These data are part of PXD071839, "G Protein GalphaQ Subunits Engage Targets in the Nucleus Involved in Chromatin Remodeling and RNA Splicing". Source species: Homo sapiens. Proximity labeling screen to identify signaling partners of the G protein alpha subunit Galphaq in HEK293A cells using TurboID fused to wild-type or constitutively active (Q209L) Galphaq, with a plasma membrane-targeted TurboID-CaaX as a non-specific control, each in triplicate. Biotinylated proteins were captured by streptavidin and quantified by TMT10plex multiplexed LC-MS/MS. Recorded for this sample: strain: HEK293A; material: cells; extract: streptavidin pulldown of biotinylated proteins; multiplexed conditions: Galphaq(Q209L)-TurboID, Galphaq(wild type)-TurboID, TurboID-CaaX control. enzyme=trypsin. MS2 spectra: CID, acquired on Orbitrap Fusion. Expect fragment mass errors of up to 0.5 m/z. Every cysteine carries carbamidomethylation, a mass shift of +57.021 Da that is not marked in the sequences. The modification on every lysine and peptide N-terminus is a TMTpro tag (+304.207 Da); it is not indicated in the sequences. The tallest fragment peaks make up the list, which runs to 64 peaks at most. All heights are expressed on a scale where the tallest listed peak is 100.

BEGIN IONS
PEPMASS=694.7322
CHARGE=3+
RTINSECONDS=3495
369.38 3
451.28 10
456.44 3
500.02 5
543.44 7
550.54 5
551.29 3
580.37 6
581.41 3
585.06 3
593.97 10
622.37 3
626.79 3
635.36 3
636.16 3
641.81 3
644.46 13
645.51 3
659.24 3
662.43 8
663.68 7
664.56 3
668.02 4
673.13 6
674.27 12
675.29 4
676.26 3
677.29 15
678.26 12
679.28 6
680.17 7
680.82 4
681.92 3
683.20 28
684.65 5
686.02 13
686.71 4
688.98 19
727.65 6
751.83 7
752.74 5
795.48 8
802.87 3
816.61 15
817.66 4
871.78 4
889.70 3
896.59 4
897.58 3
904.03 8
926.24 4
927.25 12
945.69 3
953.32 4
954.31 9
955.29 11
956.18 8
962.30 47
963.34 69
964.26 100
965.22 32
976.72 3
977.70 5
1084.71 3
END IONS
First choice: KSSSSTTTNEK (99%)
Elemental formula: C69[13C]21H155N17[15N]6O31 | Calculated mass: 2081.1786 Da | Error: -1.8 ppm | Matched intensity: 19% | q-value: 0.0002 | Protein's organism: Homo sapiens | Neutral mass: 2081.175 Da
What each peak is: [(451.28, "y1"), (580.37, "y2"), (795.48, "y4"), (896.59, "y5"), (1084.71, "y7"), (593.97, "b6^2"), (644.46, "b7^2"), (816.61, "b10^2"), (677.29, "y3-NH3"), (686.02, "b8-H2O^2"), (688.98, "prec-H2O^3"), (581.41, "y2 iso1"), (897.58, "y5 iso1")]